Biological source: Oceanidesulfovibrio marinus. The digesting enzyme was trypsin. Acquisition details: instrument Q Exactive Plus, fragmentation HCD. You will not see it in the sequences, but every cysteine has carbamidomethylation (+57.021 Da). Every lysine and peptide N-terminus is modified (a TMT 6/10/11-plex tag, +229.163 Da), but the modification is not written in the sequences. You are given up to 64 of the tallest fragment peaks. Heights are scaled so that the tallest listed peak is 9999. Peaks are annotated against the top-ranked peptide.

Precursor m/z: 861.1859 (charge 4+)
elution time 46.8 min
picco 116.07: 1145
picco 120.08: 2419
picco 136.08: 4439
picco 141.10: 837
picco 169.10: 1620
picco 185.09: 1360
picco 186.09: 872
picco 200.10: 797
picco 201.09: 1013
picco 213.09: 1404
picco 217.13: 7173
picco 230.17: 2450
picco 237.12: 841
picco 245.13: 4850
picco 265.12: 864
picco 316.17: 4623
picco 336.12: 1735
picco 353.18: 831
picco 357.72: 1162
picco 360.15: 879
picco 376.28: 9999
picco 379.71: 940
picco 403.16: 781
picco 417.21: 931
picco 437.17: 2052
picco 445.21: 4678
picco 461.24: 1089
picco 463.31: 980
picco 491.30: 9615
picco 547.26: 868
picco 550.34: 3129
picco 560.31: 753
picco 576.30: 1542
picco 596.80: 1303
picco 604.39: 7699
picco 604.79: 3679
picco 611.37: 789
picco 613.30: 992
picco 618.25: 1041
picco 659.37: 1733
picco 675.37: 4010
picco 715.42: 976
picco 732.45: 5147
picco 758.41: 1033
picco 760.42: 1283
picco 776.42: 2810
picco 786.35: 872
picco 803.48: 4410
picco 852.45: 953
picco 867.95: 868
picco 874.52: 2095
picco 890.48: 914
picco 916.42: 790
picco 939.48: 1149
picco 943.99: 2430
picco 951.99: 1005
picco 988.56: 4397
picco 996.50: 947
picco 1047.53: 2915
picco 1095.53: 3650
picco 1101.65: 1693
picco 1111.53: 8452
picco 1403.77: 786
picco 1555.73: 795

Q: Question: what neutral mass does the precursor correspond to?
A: Taking the proton mass 1.00728 off the m/z and then multiplying by 4 gives 3440.714 Da.

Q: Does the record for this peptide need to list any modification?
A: Modified: yes (oxidation on M2).

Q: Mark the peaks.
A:
m/z 376.28: y1+
m/z 491.30: y2+
m/z 1111.53: b9+
m/z 604.39: y3+
m/z 217.13: int(PF-CO)
m/z 732.45: y4+
m/z 245.13: int(PF)
m/z 445.21: int(PFAE)
m/z 316.17: int(PFA)
m/z 136.08: imm Y
m/z 803.48: y5+
m/z 988.56: y7+
m/z 675.37: b5+
m/z 1047.53: b9-CH4SO+
m/z 776.42: b6+
m/z 230.17: tag ion
m/z 943.99: y16++
m/z 120.08: imm F
m/z 874.52: y6+
m/z 437.17: int(TYGD)
m/z 336.12: int(YGD)
m/z 1101.65: y8+
m/z 169.10: int(PA)
m/z 576.30: b4+
m/z 213.09: int(DP)
m/z 185.09: int(PS)
m/z 357.72: y4-H2O++
m/z 939.48: b7+
m/z 618.25: int(PSMSSQ)
m/z 758.41: b6-H2O+
m/z 201.09: int(AE)
m/z 613.30: int(PFAEPA)
m/z 715.42: y4-NH3+
m/z 996.50: b8+
m/z 360.15: int(DPF)
m/z 186.09: int(NA)
m/z 265.12: int(TY)
m/z 237.12: int(TY-CO)
m/z 141.10: int(PA-CO)
m/z 353.18: int(PAPS)
m/z 200.10: int(AQ)
m/z 1555.73: b13+
m/z 611.37: b5-CH4SO+
m/z 1403.77: y11+
m/z 403.16: int(PSMS)

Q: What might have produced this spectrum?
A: GM[Oxidation]AAVTYGDPFAEPAPSMSSQINAAQLDK, probability 0.99